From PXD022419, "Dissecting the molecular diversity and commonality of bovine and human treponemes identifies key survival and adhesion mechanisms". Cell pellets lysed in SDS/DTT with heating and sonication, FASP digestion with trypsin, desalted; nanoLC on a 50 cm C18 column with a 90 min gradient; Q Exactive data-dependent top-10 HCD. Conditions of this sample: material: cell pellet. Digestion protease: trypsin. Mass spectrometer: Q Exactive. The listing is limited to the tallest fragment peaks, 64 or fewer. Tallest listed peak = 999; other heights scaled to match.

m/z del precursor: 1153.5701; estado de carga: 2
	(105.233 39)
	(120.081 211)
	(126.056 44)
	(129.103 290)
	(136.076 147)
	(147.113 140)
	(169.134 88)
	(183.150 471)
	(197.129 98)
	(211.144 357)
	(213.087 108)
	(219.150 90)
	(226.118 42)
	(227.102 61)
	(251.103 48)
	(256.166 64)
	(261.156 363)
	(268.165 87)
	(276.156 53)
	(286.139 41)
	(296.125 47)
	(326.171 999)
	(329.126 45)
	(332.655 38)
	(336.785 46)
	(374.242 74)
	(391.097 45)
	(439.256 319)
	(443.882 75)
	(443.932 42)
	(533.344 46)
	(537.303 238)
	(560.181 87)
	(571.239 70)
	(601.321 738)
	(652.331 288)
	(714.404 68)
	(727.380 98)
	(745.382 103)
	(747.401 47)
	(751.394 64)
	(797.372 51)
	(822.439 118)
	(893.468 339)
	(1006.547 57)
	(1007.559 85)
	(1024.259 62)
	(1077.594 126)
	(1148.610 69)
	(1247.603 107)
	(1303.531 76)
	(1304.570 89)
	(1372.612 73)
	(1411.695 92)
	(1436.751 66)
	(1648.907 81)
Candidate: FVFSSSAAVYGSPEYLPIDEK 90%
Mods: none
Elemental formula: C108H156N22O34
Matched intensity: 40%
Source protein: UDP-glucose 4-epimerase (HMPREF9195_00895, A0AA87TFC4)
Stretches of unproven order: F1-Y10, G11-Y15, P17-D19
Peak annotations: 120.081: imm. F, 129.103: y1-H2O+, 136.076: imm. Y, 147.113: y1+, 219.150: a2+, 276.156: y2+, 326.171: internal PID, 439.256: internal LPID, 601.321: y5+, 714.404: y6+, 1247.603: y11+